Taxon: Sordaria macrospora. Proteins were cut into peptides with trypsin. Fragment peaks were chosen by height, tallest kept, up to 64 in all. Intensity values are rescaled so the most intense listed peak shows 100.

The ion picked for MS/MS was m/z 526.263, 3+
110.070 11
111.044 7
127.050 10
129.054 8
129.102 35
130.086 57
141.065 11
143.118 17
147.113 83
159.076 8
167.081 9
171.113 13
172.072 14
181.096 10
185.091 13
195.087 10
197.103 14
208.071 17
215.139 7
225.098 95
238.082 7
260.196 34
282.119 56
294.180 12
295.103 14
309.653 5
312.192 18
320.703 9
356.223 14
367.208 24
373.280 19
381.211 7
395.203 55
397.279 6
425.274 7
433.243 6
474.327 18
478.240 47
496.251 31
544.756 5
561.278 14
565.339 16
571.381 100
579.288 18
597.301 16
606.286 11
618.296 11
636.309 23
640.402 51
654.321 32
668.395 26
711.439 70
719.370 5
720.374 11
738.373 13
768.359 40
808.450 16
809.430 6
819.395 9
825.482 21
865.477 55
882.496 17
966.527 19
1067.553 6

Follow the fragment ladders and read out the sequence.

Taking the precursor at m/z 526.263 with its charge of 3+, we get a neutral mass of 1575.767 Da.

y fragments, read from the C-terminus, starting with one water and one proton (19.018):
y1 147.113: +128.095 = K
y2 260.196: +113.083 = L/I
y3 373.280: +113.084 = L/I
y4 474.327: +101.047 = T
y5 571.381: +97.054 = P
y6 738.373: +166.992 = S(+79.97)
Remaining mass between the last y ion and MH+: 838.40 = residues left unassigned

b series, reading in from the N-terminus, initial value a proton (1.007):
b2 225.098: +224.091 = a gap consistent with H + S
b3 282.119: +57.021 = G
b4 395.203: +113.084 = L/I
b5 496.251: +101.048 = T
b6 597.301: +101.050 = T
b7 654.321: +57.020 = G
b8 768.359: +114.038 = N

Given the precursor mass, the b ion at 768.359 and the y ion at 738.373 break bonds that are 71.05 apart: A

That gives [224.091]GLTTGNAS(ph)PTLLK; these steps do not settle the rest. Read L as L or I.

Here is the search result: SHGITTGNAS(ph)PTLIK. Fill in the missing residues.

The gap of 224.091 is SH, calculated 224.091.
The peptide's calculated mass is 1575.766 Da.

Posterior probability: 99%
What each peak is: 147.113 [y1]; 260.196 [y2]; 373.280 [y3]; 474.327 [y4]; 571.381 [y5]; 738.373 [y6]; 225.098 [b2]; 282.119 [b3]; 395.203 [b4]; 496.251 [b5]; 597.301 [b6]; 654.321 [b7]; 768.359 [b8]; 129.102 [y1-18]; 130.086 [y1-17]; 640.402 [y6-98]; 720.374 [y6-18]; 320.703 [y6-98^2+]; 711.439 [y7-98]; 356.223 [y7-98^2+]; 825.482 [y8-98]; 882.496 [y9-98]; 478.240 [b5-18]; 579.288 [b6-18]; 636.309 [b7-18]; 197.103 [a2]; 367.208 [a4]; 141.065 [int TG-18]; 143.118 [int GI-28]; 159.076 [int TG]; 171.113 [int GI]; 172.072 [int GN]; 195.087 [int HG]; 215.139 [int IT]; 294.180 [int PTL-18]; 312.192 [int PTL]; 425.274 [int PTLI]; 110.070 [imm. H]